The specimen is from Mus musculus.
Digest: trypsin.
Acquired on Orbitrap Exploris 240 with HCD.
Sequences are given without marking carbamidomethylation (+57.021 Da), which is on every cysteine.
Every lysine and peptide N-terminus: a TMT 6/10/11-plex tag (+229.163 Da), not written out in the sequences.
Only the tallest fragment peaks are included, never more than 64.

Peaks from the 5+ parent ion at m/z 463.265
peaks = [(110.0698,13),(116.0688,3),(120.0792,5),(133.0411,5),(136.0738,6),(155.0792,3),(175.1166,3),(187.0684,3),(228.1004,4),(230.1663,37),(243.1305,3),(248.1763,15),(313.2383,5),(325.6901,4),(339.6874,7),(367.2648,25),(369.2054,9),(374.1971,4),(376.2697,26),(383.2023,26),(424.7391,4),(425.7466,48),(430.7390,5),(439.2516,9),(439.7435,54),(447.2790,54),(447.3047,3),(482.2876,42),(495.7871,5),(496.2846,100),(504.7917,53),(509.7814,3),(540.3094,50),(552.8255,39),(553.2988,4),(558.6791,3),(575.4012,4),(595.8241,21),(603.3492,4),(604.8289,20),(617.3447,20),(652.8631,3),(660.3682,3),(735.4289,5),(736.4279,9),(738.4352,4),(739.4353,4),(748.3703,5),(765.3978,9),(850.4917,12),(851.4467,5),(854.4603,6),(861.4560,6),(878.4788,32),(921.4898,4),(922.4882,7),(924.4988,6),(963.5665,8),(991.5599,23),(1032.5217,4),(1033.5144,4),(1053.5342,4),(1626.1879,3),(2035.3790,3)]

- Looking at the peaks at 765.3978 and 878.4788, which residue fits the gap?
  gap=113.0810; residue=leucine or isoleucine (L/I); residue mass=113.0841

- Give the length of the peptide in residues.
  Length: 13 residues.

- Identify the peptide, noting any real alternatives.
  {"RYESLLLEADCKK": "confident"}

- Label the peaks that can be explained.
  {"b6 2+": 496.2846, "b5 2+": 439.7435, "y3 2+": 447.2790, "y4 2+": 504.7917, "y5 2+": 540.3094, "b7 2+": 552.8255, "intact tag": 230.1663, "b5": 878.4788, "y1": 376.2697, "b4 2+": 383.2023, "y2 2+": 367.2648, "b6": 991.5599, "y6-H2O 2+": 595.8241, "y6 2+": 604.8289, "b8 2+": 617.3447, "b4": 765.3978, "a6": 963.5665, "b3 2+": 339.6874, "imm Y": 136.0738, "b5-NH3": 861.4560, "imm C(cam)": 133.0411, "y4-H2O 2+": 495.7871, "b4-NH3": 748.3703, "b5-H2O 2+": 430.7390, "b4-H2O 2+": 374.1971, "b9 2+": 652.8631, "int LE": 243.1305, "int AD": 187.0684}

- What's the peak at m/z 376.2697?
  m/z 376.2697 corresponds to y1, i.e. the last residue (K), charge 1+.

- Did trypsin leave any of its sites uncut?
  2 missed, following R1 and K12.

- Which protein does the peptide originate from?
  Fucose mutarotase (Fuom, Q8R2K1), residues 97 to 109.